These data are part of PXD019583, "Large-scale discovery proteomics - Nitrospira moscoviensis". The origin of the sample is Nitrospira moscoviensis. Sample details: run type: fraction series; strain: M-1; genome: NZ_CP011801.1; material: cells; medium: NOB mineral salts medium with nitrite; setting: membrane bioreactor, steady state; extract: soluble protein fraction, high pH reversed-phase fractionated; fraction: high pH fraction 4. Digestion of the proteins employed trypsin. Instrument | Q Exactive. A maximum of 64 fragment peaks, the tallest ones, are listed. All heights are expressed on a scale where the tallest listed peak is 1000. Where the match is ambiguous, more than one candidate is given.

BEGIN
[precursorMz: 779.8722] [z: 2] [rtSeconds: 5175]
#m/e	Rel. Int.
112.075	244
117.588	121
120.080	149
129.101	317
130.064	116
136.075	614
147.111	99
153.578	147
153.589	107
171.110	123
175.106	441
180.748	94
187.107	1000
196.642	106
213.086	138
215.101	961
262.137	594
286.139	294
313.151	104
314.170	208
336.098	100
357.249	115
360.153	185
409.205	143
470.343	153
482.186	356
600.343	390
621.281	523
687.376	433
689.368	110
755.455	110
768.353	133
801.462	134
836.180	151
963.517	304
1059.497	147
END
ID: DVVADYKFPDFS[Formyl]K
Match confidence: leaning
Other candidates: DVVADYKFPDFSK[Formyl] (doubtful)
The doubt is over which residue is modified.
Precursor neutral mass: 1557.730 Da
Peak labels (best match):
| m/z | ion |
|---|---|
| 147.11 | y1+ |
| 262.14 | y2+ |
| 409.21 | y3+ |
| 621.28 | y5+ |
| 768.35 | y6+ |
| 1059.50 | y8+ |
| 215.10 | b2+ |
| 314.17 | b3+ |
| 129.10 | y1-H2O+ |
| 187.11 | a2+ |
| 171.11 | int(VA) |
| 213.09 | int(PD) |
| 286.14 | int(VAD) |
| 360.15 | int(FPD) |
| 120.08 | Imm-F |
| 136.08 | Imm-Y |